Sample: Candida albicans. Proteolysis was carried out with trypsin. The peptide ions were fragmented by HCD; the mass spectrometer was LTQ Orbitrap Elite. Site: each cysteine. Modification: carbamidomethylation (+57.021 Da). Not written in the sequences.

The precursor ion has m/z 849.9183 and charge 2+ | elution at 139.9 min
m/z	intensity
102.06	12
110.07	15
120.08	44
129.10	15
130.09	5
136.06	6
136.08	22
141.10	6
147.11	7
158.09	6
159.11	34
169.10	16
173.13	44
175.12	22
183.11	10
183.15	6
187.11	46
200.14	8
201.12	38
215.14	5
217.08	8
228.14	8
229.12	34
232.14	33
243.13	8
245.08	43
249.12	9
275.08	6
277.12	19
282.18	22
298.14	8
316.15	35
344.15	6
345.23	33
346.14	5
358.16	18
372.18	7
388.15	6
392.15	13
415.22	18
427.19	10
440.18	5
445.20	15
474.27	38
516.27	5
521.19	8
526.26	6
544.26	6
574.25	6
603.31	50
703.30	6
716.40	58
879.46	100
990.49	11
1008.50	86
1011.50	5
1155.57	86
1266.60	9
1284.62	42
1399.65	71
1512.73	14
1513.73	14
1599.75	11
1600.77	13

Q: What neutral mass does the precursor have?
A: The neutral mass is 1697.822 Da, from (m/z − 1.00728) × 2.

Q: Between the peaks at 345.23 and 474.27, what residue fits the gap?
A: It works out to 129.04, which fits glutamate (E) (residue mass 129.04).

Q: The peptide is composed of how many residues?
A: Residue count: 14.

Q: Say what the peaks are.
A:
  175.12 y1+
  232.14 y2+
  345.23 y3+
  474.27 y4+
  603.31 y5+
  716.40 y6+
  879.46 y7+
  1008.50 y8+
  1155.57 y9+
  1284.62 y10+
  1399.65 y11+
  1512.73 y12+
  1599.75 y13+
  187.11 b2+
  415.22 b4+
  544.26 b5+
  158.09 y1-NH3+
  990.49 y8-H2O+
  1266.60 y10-H2O+
  169.10 b2-H2O+
  282.18 b3-H2O+
  526.26 b5-H2O+
  159.11 a2+
  516.27 a5+
  173.13 int. SL-CO
  183.11 int. SL-H2O
  201.12 int. SL
  215.14 int. LE-CO
  217.08 int. DE-CO
  229.12 int. LD
  243.13 int. LE
  245.08 int. DE
  249.12 int. EF-CO
  277.12 int. EF
  298.14 int. SLD-H2O
  316.15 int. SLD
  358.16 int. LDE
  372.18 int. LEE
  392.15 int. DEF
  440.18 int. FEY
  445.20 int. SLDE
  102.06 imm(E)
  120.08 imm(F)
  136.08 imm(Y)
  1513.73 y12+ M+1
  1600.77 y13+ M+1

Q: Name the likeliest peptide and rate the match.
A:
* VSLDEFEYLEELGR 99%

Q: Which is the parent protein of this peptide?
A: mitogen-activated protein kinase kinase (PBS2, A0A1D8PKE2), residues 199 to 212.

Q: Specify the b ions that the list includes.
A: b2, b4 and b5.

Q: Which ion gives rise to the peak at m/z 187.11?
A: That's b2+ at m/z 187.11, in other words the first 2 residues (VS), charge 1+.

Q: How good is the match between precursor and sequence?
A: Since the calculated m/z is 849.9147, the error works out to +4.2 ppm.